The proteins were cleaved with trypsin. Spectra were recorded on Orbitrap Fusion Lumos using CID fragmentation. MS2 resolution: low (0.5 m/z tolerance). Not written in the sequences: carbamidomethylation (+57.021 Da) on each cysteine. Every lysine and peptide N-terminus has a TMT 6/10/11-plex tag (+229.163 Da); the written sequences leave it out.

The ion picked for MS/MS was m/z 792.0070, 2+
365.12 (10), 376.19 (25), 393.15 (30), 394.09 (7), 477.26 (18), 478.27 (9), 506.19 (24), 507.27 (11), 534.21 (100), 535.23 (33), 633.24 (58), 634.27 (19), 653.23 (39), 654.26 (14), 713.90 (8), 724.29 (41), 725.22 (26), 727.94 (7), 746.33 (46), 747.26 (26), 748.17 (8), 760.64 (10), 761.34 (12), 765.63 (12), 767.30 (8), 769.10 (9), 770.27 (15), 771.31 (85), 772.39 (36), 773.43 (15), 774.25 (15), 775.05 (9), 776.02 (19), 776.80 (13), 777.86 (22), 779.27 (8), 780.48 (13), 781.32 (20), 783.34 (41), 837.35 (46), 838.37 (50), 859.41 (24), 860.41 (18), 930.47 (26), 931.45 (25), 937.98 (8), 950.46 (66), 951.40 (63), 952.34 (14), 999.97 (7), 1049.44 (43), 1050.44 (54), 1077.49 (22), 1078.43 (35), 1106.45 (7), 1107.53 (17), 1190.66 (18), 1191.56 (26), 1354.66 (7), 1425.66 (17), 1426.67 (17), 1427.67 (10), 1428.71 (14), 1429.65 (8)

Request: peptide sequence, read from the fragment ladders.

A neutral mass of 1581.999 Da follows from the precursor at m/z 792.0070 with charge 2+.

y series | from C-terminus | start H2O + H+ (19.018):
y1 376.19: +357.17 = K(+229.16)
y2 477.26: +101.07 = T
y3 534.21: +56.95 = G
y4 633.24: +99.03 = V
y5 746.33: +113.09 = L/I
y6 859.41: +113.08 = L/I
y7 930.47: +71.06 = A
y8 1077.49: +147.02 = F
y9 1190.66: +113.17 = L/I
Subtracting the last y ion from MH+: 392.35 = Y with the terminal +229.16

b series read N-terminus first; origin at a proton (1.007):
b1 393.15: +392.14 = Y with the terminal +229.16
b2 506.19: +113.04 = L/I
b3 653.23: +147.04 = F
b4 724.29: +71.06 = A
b5 837.35: +113.06 = L/I
b6 950.46: +113.11 = L/I
b7 1049.44: +98.98 = V
b8 1106.45: +57.01 = G
From: last b ion; to: whole peptide (MH+ - H2O); difference: 458.55 = a gap that could be K(+229.16) + T

The peptide that matches is YLFALLVGTK, with a calculated mass of 1581.990 Da. The ladders do not distinguish L from I.

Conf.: very high, 99%
Ion assignments: {"y1+ +K": 376.19, "y2+ +T": 477.26, "y3+ +G": 534.21, "y4+ +V": 633.24, "y5+ +L": 746.33, "y6+ +L": 859.41, "y7+ +A": 930.47, "y8+ +F": 1077.49, "y9+ +L": 1190.66, "b1+ +Y": 393.15, "b2+ +L": 506.19, "b3+ +F": 653.23, "b4+ +A": 724.29, "b5+ +L": 837.35, "b6+ +L": 950.46, "b7+ +V": 1049.44, "b8+ +G": 1106.45, "a1+": 365.12, "parent-H2O++": 783.34, "b1+ M+1": 394.09, "b2+ M+1": 507.27, "y3+ M+1": 535.23, "y4+ M+1": 634.27, "b3+ M+1": 654.26, "y5+ M+1": 747.26}